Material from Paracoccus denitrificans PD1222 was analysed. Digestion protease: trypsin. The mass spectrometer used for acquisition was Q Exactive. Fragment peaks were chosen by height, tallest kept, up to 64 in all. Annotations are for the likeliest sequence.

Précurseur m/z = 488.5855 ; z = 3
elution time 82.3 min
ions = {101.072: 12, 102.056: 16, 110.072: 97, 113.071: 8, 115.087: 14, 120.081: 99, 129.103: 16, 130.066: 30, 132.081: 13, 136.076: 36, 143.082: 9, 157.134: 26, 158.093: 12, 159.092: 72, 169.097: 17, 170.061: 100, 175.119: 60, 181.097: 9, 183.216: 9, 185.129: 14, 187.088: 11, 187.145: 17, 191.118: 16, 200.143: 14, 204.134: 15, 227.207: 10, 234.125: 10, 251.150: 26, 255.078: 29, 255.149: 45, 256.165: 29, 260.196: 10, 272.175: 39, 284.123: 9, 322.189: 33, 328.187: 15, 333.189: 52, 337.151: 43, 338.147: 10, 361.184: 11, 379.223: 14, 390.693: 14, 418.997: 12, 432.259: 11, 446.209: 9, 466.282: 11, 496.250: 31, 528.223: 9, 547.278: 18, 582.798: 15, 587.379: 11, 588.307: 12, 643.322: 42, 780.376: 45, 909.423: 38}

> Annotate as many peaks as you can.
- 175.119: y1
- 333.189: y3
- 496.250: y4
- 643.322: y5
- 780.376: y6
- 390.693: y6^2
- 909.423: y7
- 547.278: y9^2
- 582.798: y10^2
- 158.093: y1-NH3
- 446.209: y7-H2O^2
- 272.175: a2
- 115.087: int. AA-CO
- 143.082: int. AA
- 157.134: int. LA-CO
- 185.129: int. LA
- 256.165: int. LAA
- 102.056: immonium E
- 110.072: immonium H
- 120.081: immonium F
- 136.076: immonium Y
- 159.092: immonium W

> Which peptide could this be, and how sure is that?
1. WLAAIEHFYASR	near certain

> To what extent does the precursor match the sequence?
The expected m/z is 488.5859, making the error -0.7 ppm.

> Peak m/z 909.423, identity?
The identity of the m/z 909.423 peak is y7: the last 7 residues (EHFYASR), charge 1+.

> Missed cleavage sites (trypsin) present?
It has none.

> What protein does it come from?
PilT protein-like protein (Pden_0141, A1AYB4), residues 40 to 51.